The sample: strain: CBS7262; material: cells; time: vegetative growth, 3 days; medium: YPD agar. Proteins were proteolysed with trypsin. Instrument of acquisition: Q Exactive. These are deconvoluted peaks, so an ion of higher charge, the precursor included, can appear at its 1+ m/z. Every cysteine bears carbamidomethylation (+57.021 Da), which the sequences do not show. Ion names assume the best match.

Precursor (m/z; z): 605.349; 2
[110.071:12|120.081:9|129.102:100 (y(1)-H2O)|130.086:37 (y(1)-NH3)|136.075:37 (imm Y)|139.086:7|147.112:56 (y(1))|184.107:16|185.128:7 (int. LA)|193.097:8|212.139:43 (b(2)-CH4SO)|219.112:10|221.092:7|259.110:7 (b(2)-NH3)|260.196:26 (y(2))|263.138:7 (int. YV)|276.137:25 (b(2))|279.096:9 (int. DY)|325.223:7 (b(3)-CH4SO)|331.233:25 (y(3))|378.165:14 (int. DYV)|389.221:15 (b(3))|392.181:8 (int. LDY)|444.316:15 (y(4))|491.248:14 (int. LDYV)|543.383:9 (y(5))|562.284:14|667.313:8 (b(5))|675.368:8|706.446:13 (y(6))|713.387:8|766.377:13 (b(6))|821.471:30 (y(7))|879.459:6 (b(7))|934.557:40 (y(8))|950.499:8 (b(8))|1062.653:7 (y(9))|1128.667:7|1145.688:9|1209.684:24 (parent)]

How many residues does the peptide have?
The peptide has 10 residues.

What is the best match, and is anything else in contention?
{"M(ox)KLDYVLALK": "99%"}

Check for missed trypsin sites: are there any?
No cut occurred after K2, so the count is 1.

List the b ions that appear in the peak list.
b2, b3, b5, b6, b7 and b8.

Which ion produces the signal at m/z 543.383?
That's y(5) at m/z 543.383, in other words the last 5 residues (VLALK), charge 1+.

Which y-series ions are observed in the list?
y1, y2, y3, y4, y5, y6, y7, y8 and y9.